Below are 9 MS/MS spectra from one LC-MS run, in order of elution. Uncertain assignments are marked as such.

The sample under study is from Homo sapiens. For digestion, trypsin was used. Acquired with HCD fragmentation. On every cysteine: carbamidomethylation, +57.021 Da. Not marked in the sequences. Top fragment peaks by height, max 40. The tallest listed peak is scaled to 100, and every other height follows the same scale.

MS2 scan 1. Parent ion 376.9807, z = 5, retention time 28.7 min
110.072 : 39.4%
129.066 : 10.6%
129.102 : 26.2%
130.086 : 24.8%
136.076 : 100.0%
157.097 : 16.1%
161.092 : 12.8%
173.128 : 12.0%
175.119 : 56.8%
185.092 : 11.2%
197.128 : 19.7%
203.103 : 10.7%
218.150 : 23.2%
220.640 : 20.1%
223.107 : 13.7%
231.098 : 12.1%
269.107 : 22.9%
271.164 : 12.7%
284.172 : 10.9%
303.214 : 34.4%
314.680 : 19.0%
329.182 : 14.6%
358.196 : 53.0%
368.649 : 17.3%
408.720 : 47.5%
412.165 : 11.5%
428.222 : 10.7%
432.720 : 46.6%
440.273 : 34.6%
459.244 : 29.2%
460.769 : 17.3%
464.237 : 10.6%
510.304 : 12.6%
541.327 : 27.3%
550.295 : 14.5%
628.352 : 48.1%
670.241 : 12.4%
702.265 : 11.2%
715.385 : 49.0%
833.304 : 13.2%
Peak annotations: {"175.119": "y1", "303.214": "y2", "440.273": "y3", "220.640": "y3^2+", "271.164": "y4^2+", "628.352": "y5", "314.680": "y5^2+", "715.385": "y6", "358.196": "y6^2+", "408.720": "y7^2+", "459.244": "y8^2+", "550.295": "y10-H2O^2+", "833.304": "b8-H2O", "185.092": "TT-H2O internal", "203.103": "TT internal", "269.107": "MH internal", "110.072": "imm. H", "136.076": "imm. Y"}
Candidate: MMHGGSYSLTTSSTHKR (prob. 0.99)

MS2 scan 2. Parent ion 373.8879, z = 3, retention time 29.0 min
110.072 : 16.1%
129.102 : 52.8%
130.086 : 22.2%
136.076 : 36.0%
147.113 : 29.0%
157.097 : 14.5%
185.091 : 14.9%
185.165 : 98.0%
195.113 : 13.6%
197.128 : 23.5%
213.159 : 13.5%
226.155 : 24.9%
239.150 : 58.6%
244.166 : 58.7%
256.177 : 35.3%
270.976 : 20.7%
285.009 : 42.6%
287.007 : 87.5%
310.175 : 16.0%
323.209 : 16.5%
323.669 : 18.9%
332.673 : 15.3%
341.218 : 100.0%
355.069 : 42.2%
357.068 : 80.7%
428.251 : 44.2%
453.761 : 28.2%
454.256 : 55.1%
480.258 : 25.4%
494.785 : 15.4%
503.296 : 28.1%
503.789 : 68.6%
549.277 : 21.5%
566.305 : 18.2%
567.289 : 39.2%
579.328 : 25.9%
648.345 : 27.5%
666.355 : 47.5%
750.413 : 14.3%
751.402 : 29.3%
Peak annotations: {"147.113": "y1", "244.166": "y2", "341.218": "y3", "428.251": "y4", "751.402": "y7", "454.256": "y8^2+", "503.789": "y9^2+", "213.159": "b2", "129.102": "y1-H2O", "130.086": "y1-NH3", "226.155": "y2-H2O", "323.209": "y3-H2O", "494.785": "y9-H2O^2+", "185.165": "a2", "480.258": "RPPQ(deam) internal"}
Candidate: LVRPPQ(deam)SPPK (prob. 0.98)

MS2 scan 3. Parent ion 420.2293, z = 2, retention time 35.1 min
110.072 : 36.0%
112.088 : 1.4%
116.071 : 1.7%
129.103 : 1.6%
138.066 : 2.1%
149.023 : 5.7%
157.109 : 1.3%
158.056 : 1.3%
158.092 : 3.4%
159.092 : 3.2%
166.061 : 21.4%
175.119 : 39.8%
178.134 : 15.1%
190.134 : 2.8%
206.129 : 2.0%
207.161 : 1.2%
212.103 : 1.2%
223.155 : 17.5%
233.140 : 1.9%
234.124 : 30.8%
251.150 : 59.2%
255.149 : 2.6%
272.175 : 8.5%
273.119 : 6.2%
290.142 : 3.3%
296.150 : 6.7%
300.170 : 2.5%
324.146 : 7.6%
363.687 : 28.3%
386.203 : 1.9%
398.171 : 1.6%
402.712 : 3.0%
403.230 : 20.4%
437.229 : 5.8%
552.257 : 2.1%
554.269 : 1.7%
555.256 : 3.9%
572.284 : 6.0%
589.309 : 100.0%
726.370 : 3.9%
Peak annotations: {"175.119": "y1", "290.142": "y2", "403.230": "y3", "589.309": "y4", "726.370": "y5", "363.687": "y5^2+", "251.150": "b2", "437.229": "b3", "157.109": "y1-H2O", "158.092": "y1-NH3", "273.119": "y2-NH3", "386.203": "y3-NH3", "572.284": "y4-NH3", "233.140": "b2-H2O", "223.155": "a2", "272.175": "WI-CO internal", "296.150": "HW-CO internal", "300.170": "WI internal", "324.146": "HW internal", "552.257": "HWID internal", "110.072": "imm. H", "112.088": "imm. R-NH3", "159.092": "imm. W"}
Candidate: LHWIDR (prob. 0.99)

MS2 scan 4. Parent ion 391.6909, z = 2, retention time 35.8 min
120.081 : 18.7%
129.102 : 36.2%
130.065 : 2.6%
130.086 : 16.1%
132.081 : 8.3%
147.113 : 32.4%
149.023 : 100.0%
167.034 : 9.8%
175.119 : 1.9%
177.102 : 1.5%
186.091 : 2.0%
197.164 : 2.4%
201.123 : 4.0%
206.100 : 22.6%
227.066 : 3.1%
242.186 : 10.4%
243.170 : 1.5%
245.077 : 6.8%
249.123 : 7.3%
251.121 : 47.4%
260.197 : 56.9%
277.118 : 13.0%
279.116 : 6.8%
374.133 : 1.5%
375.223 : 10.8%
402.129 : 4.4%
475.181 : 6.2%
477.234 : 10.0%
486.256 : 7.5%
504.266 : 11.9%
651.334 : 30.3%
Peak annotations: {"147.113": "y1", "260.197": "y2", "375.223": "y3", "504.266": "y4", "651.334": "y5", "279.116": "b2", "129.102": "y1-H2O", "130.086": "y1-NH3", "242.186": "y2-H2O", "243.170": "y2-NH3", "486.256": "y4-H2O", "251.121": "a2", "245.077": "Q(deam)D internal", "249.123": "FQ(deam)-CO internal", "277.118": "FQ(deam) internal", "120.081": "imm. F"}
Candidate: MFQ(deam)DIK (prob. 0.99)

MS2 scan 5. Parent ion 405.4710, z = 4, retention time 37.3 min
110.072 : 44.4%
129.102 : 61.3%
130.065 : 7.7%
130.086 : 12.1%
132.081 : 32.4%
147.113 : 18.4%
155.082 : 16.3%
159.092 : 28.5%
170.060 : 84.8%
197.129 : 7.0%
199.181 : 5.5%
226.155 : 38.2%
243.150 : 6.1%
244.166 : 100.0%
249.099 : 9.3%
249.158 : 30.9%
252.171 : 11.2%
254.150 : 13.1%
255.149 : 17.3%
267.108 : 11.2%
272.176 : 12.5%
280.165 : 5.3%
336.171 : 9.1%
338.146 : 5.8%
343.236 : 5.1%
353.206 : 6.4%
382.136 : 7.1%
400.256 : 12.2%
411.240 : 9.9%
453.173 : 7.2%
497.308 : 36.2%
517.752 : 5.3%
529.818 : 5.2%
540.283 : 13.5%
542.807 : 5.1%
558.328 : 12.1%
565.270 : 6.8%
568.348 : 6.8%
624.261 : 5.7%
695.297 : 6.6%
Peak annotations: {"147.113": "y1", "244.166": "y2", "343.236": "y3", "400.256": "y4", "497.308": "y5", "249.158": "y5^2+", "568.348": "y6", "353.206": "y7^2+", "129.102": "y1-H2O", "130.086": "y1-NH3", "226.155": "y2-H2O", "411.240": "b3-NH3", "540.283": "b4-NH3", "517.752": "b8-NH3^2+", "272.176": "a2", "155.082": "PG internal", "197.129": "VP internal", "249.099": "EH-H2O internal", "254.150": "PGV internal", "267.108": "EH internal", "338.146": "EHA internal", "382.136": "DEH internal", "453.173": "DEHA internal", "110.072": "imm. H", "159.092": "imm. W"}
Candidate: WIKEIDEHAPGVPK (prob. 0.99)

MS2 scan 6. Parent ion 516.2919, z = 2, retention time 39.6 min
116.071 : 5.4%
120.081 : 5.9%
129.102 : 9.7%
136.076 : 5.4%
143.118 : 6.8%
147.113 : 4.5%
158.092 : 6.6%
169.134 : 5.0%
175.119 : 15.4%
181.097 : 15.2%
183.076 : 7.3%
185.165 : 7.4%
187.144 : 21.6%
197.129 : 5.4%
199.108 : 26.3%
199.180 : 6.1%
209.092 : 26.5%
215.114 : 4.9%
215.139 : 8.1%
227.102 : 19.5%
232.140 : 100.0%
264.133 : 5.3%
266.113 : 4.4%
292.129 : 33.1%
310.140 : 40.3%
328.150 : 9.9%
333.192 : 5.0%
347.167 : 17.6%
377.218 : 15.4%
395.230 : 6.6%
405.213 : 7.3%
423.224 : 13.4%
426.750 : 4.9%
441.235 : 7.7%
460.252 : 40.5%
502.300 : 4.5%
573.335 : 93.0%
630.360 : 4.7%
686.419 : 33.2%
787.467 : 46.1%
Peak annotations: {"175.119": "y1", "232.140": "y2", "347.167": "y3", "460.252": "y4", "573.335": "y5", "686.419": "y6", "787.467": "y7", "158.092": "y1-NH3", "215.114": "y2-NH3", "227.102": "b2-H2O", "328.150": "b3-H2O", "441.235": "b4-H2O", "116.071": "a1", "187.144": "TI-CO internal", "197.129": "TI-H2O internal", "215.139": "TI internal"}
Candidate: (ac)-TTTILLDGR (prob. 0.99)

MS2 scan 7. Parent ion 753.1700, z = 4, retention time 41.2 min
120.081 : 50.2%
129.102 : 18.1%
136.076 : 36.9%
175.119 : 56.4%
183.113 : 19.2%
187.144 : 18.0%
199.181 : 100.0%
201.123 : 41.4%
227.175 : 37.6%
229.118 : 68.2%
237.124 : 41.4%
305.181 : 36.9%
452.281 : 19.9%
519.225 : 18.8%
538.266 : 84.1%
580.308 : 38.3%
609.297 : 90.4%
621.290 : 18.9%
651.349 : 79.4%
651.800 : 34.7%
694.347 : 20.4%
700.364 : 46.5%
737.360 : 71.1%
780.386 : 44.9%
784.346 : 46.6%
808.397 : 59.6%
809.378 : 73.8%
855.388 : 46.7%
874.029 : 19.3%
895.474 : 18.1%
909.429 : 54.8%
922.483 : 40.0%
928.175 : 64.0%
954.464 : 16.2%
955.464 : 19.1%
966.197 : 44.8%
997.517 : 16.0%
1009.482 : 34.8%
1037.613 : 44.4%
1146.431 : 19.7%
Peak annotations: {"175.119": "y1", "538.266": "y4", "609.297": "y5", "737.360": "y6", "808.397": "y7", "928.175": "y24^3+", "227.175": "b2", "452.281": "b8^2+", "199.181": "a2", "120.081": "imm. F", "136.076": "imm. Y"}
Candidate: ILVGNRLHLAFKRQVPTEQAQAYAER with an M+1 precursor (prob. 0.55); else ILVGNRLHLAFKRQ(deam)VPTEQAQAYAER (prob. 0.35)

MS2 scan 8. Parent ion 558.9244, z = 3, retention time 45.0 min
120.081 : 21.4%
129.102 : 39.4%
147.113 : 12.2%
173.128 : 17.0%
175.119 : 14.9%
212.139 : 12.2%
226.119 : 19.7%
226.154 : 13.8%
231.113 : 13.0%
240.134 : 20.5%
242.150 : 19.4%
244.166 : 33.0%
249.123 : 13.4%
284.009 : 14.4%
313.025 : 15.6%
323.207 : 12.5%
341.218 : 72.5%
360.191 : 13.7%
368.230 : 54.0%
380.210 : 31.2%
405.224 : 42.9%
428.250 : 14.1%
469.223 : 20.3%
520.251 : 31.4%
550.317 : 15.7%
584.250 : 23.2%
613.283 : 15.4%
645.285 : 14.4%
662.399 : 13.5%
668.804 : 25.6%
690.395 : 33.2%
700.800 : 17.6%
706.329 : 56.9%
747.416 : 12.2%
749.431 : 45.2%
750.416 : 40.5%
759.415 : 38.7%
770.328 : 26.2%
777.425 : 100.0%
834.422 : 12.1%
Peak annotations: {"175.119": "y1", "469.223": "y3", "584.250": "y4", "770.328": "y5", "645.285": "y9^2+", "405.224": "y3-CH4SO", "520.251": "y4-CH4SO", "706.329": "y5-CH4SO", "834.422": "y6-CH4SO", "613.283": "y9-CH4SO^2+", "700.800": "y10-NH3^2+", "240.134": "b3-H2O", "120.081": "imm. F"}
Candidate: GSLQFEDKWDFM(ox)R (prob. 0.90)

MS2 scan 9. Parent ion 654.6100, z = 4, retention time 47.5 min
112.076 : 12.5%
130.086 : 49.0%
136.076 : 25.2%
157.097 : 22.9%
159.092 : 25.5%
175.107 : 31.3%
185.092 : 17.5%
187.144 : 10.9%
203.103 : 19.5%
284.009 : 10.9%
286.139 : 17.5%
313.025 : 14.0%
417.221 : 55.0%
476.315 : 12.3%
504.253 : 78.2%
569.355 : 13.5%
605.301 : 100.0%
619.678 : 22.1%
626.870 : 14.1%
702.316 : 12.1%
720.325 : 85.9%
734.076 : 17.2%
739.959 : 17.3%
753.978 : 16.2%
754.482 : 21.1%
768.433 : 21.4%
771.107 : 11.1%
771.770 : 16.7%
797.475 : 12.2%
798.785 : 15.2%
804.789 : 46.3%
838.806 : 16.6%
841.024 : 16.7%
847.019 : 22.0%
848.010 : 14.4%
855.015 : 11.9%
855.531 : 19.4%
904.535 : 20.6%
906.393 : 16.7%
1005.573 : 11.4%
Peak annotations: {"417.221": "y4", "504.253": "y5", "605.301": "y6", "720.325": "y7", "906.393": "y8", "838.806": "y22^3+", "203.103": "b2", "855.531": "b15^2+", "702.316": "y7-H2O", "185.092": "b2-H2O", "286.139": "b3-H2O", "847.019": "b15-NH3^2+", "175.107": "a2", "159.092": "imm. W"}
Candidate: TTTILLDGRRVKLELWDTSGQGR (prob. 0.90)